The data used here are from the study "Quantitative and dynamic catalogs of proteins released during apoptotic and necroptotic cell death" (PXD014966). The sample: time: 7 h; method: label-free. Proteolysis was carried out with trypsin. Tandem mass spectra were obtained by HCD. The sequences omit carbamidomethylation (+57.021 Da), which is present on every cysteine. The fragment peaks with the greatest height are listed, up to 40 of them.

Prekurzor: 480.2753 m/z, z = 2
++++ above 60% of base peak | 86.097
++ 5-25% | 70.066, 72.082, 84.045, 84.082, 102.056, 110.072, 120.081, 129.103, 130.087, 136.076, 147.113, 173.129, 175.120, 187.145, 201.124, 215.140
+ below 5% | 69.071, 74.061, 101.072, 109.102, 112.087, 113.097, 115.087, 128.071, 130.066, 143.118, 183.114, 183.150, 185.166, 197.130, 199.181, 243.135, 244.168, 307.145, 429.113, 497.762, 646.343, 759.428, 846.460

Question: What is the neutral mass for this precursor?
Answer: The expression (m/z − 1.00728) × 2 evaluates to 958.536 Da.

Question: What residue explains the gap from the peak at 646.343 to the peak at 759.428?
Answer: The step is 113.085; leucine or isoleucine (L/I) has residue mass 113.084 and matches it.

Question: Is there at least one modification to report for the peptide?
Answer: No, there is none to report.

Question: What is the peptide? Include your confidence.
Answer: ISLEEQLK
Certainty: 0.99
Next best: nothing close

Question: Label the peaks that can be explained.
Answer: y1+ 147.113 | y5+ 646.343 | y6+ 759.428 | y7+ 846.460 | b2+ 201.124 | y1-H2O+ 129.103 | y1-NH3+ 130.087 | b2-H2O+ 183.114 | a2+ 173.129 | int. LE-CO 215.140 | int. LE 243.135 | E-H2O immonium 84.045 | K-NH3 immonium 84.082 | L/I immonium 86.097 | Q immonium 101.072 | E immonium 102.056

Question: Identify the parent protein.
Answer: Rab GTPase-binding effector protein 1 (RABEP1, Q15276), residues 777 to 784.

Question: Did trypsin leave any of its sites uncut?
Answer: No missed sites.

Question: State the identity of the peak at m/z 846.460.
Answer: The peak at m/z 846.460 is the ion y7+, which here means the last 7 residues (SLEEQLK), charge 1+.

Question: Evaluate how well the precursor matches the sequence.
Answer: The mass error is +2.6 ppm, as the calculated m/z is 480.2740.